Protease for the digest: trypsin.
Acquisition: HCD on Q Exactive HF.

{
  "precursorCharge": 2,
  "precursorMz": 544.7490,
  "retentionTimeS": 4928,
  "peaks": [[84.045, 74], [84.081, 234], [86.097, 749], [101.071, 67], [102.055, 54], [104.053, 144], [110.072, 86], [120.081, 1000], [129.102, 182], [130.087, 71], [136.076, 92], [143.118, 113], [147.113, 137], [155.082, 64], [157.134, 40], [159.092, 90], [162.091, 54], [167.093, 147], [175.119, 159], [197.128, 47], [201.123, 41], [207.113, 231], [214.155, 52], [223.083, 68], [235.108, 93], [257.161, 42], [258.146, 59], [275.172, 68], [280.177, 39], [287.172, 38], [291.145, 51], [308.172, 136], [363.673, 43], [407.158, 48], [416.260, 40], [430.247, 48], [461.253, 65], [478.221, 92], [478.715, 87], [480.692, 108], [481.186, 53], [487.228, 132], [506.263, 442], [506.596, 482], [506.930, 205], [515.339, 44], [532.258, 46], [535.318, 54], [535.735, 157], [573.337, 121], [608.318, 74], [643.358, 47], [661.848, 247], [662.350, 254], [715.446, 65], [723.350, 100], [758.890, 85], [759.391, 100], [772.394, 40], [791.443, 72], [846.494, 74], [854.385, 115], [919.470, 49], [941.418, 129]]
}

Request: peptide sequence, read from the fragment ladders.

The neutral mass calculated from the precursor m/z 544.7490 and charge 2+ is 1087.483 Da.

Stepping through the y ions from the C-terminus, beginning from water plus a proton (19.018):
y1 147.113: +128.095 = K
y2 275.172: +128.059 = Q
y3 461.253: +186.081 = W
y4 608.318: +147.065 = F
y5 723.350: +115.032 = D
y6 854.385: +131.035 = M
y7 941.418: +87.033 = S
What remains between the final y ion and the whole peptide (MH+)? 147.07 = F

The peptide assignment is FSMDFWQK, for which the calculated mass is 1087.480 Da.

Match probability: 99%
Labelled peaks:
- 84.045: Q-NH3 immonium
- 84.081: K-NH3 immonium
- 101.071: Q immonium
- 104.053: M immonium
- 120.081: F immonium
- 129.102: y(1)-H2O
- 130.087: y(1)-NH3
- 147.113: y(1)
- 159.092: W immonium
- 207.113: a(2)
- 235.108: b(2)
- 257.161: y(2)-H2O
- 258.146: y(2)-NH3
- 275.172: y(2)
- 461.253: y(3)
- 608.318: y(4)
- 723.350: y(5)
- 854.385: y(6)
- 941.418: y(7)